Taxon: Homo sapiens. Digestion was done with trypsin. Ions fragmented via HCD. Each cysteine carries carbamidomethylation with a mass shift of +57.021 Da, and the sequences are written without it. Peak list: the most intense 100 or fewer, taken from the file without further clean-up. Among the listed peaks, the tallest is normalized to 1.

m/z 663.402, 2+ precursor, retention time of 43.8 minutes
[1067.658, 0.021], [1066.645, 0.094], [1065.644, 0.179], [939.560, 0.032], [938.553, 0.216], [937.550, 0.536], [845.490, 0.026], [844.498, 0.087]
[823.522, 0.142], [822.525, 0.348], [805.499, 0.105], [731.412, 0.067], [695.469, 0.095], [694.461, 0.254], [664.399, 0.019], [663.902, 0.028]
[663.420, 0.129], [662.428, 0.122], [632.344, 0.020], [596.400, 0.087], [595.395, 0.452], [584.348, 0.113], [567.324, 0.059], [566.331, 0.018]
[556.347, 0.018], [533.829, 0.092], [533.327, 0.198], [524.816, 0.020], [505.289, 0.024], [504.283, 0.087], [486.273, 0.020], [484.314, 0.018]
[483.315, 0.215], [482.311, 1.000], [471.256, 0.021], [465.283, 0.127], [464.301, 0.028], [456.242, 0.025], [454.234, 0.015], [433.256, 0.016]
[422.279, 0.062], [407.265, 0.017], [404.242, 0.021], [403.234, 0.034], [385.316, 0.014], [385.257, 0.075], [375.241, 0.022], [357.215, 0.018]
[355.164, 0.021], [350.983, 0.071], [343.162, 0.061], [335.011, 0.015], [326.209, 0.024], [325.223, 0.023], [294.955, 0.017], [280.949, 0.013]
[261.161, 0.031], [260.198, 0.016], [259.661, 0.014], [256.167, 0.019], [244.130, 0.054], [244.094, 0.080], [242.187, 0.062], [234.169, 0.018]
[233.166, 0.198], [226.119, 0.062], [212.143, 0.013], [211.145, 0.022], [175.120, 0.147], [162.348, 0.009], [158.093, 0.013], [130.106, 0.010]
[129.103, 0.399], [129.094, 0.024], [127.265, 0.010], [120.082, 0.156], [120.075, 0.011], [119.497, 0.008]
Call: FLKDQVLPPLR
Confidence: 99%
Close rivals: none
Modified residues: none; Neutral mass: 1324.789 Da; Stretches of unproven order: F1-L2, P9-L10
Labelled peaks: 120.082 imm. F | 158.093 y1-NH3 | 175.120 y1 | 211.145 int. LP | 233.166 a2 | 234.169 a2 13C | 242.187 int. LK | 244.094 int. DQ | 244.130 int. KD | 261.161 b2 | 343.162 int. DQV | 357.215 int. LKD | 385.257 y3 | 407.265 int. VLPP | 464.301 y4-H2O | 465.283 y4-NH3 | 471.256 int. KDQV | 482.311 y4 | 483.315 y4 13C | 484.314 y4 13C2 | 486.273 b4-H2O | 504.283 b4 | 505.289 b4 13C | 524.816 y9-NH3^2+ | 533.327 y9^2+ | 533.829 y9^2+ 13C | 595.395 y5 | 596.400 y5 13C | 632.344 b5 | 694.461 y6 | 695.469 y6 13C | 731.412 b6 | 805.499 y7-NH3 | 822.525 y7 | 823.522 y7 13C | 844.498 b7 | 937.550 y8 | 938.553 y8 13C | 939.560 y8 13C2 | 1065.644 y9 | 1066.645 y9 13C | 1067.658 y9 13C2